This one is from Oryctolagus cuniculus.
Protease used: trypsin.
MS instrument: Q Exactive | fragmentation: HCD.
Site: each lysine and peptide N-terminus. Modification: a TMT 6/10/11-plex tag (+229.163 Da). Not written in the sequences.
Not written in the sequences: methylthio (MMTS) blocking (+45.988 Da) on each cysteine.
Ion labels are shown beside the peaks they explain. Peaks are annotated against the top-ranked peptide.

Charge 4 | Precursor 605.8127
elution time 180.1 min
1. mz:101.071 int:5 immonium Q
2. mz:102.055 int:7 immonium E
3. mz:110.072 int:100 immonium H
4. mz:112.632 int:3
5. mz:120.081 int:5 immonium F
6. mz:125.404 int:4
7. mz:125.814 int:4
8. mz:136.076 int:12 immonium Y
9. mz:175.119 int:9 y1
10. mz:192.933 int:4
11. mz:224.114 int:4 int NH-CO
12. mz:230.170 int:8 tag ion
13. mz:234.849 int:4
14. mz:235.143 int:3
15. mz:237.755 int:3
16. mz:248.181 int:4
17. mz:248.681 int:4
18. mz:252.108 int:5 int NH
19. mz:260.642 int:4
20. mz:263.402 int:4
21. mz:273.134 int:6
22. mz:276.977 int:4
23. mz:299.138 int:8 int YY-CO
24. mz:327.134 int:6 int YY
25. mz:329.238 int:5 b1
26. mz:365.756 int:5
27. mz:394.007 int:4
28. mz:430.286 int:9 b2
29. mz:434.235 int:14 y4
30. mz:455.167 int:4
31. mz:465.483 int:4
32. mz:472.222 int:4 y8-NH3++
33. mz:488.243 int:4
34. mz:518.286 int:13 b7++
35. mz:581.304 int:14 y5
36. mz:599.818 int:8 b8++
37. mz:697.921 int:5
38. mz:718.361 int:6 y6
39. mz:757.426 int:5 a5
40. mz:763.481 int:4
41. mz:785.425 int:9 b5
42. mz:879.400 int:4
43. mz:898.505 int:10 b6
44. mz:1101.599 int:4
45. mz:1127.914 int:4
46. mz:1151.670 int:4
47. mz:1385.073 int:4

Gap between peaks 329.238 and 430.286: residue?
The gap amounts to 101.048; the matching residue is threonine (T) at residue mass 101.048.

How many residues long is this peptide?
18 residues long.

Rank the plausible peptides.
  VTPEELHYYVQNHFTSAR (confident)

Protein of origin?
Cytochrome b-c1 complex subunit 2, mitochondrial (LOC100347143, G1SKN0), residues 200 to 217.

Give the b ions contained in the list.
b1, b2, b5, b6, b7 and b8.

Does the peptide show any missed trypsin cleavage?
None present.